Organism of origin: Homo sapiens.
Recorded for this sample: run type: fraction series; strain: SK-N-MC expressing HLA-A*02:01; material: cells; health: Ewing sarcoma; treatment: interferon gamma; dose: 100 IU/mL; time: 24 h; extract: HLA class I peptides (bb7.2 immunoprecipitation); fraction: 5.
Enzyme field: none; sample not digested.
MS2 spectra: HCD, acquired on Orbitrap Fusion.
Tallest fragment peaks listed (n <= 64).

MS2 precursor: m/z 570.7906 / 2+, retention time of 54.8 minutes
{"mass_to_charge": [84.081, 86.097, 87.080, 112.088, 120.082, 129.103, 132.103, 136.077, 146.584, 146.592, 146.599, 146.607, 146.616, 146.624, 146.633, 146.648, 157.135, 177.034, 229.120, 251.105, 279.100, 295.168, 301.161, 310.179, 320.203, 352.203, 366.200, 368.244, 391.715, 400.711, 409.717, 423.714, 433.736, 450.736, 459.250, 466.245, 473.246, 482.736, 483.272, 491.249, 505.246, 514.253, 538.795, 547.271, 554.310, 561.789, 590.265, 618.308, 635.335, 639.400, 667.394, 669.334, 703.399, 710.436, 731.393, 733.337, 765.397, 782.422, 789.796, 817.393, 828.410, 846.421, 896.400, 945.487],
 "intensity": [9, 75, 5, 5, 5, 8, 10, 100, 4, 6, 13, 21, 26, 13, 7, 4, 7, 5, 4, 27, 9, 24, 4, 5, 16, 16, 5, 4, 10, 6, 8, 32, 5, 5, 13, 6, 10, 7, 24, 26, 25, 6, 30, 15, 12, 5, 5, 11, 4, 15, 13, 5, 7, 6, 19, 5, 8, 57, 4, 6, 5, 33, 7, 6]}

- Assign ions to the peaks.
  imm(Y) 136.077
imm(L/I) 86.097
b7-64 782.422
b7 846.421
b7(2+) 423.714
precursor-64(2+) 538.795
int(DY-28) 251.105
b8(2+) 505.246
y2 295.168
b4-64 483.272
b6 731.393
b4 547.271
b6-64 667.394
b5-64 554.310
b5 618.308
y1 132.103
int(DY) 279.100
imm(K-17) 84.081
a6 703.399
b8-64 945.487
b6(2+) 366.200
b7-18 828.410
precursor-18(2+) 561.789
imm(R-17) 112.088
b3-64 368.244
int(LD) 229.120

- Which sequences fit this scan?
  RM[Oxidation]KDALDYL, probability 0.99